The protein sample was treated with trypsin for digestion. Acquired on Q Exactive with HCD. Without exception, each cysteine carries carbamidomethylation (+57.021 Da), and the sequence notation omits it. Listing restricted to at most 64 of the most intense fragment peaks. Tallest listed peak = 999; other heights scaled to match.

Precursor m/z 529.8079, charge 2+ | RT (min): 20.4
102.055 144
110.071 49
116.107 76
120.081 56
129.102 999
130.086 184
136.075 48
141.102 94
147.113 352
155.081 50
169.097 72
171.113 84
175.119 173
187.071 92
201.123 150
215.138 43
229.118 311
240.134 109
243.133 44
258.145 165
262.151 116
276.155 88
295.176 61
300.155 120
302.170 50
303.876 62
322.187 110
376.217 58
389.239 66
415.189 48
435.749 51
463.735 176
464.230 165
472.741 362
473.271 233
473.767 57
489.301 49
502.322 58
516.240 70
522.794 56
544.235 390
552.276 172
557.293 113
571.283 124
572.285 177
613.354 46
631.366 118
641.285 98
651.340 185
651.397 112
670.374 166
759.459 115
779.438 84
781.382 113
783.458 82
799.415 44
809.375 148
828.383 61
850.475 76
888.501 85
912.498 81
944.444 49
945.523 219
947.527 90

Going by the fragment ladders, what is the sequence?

The neutral mass of the precursor (m/z 529.8079, 2+) is 1057.601 Da.

y-ion series, C-terminus onward, starting at 19.018 (water plus a proton):
y1 147.113: +128.095 = K
y2 276.155: +129.042 = E
y3 389.239: +113.084 = L/I
y4 502.322: +113.083 = L/I
y5 631.366: +129.044 = E
y6 759.459: +128.093 = K
y7 888.501: +129.042 = E
y8 945.523: +57.022 = G
Beyond the last y ion, up to the whole peptide (MH+): 113.09 = L/I

Series: b; read from: N-terminus; start: a proton (1.007):
b2 171.113: +170.106 = a gap consistent with A + V, or G + L/I
b3 300.155: +129.042 = E
b5 557.293: +257.138 = a gap consistent with E + K, or R + T
b6 670.374: +113.081 = L/I
b7 783.458: +113.084 = L/I
b8 912.498: +129.040 = E
MH+ - H2O - last b ion: 128.10 = K

The matched peptide reads LGEKEILEK and has a calculated mass of 1057.602 Da. Telling L from I takes more than these masses.

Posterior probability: 0.99
Assignments: 147.11: y1+ | 276.16: y2+ | 389.24: y3+ | 502.32: y4+ | 631.37: y5+ | 759.46: y6+ | 888.50: y7+ | 945.52: y8+ | 171.11: b2+ | 300.16: b3+ | 557.29: b5+ | 670.37: b6+ | 783.46: b7+ | 912.50: b8+ | 129.10: y1-H2O+ | 130.09: y1-NH3+ | 258.15: y2-H2O+ | 613.35: y5-H2O+ | 435.75: y7-H2O++ | 102.06: immonium E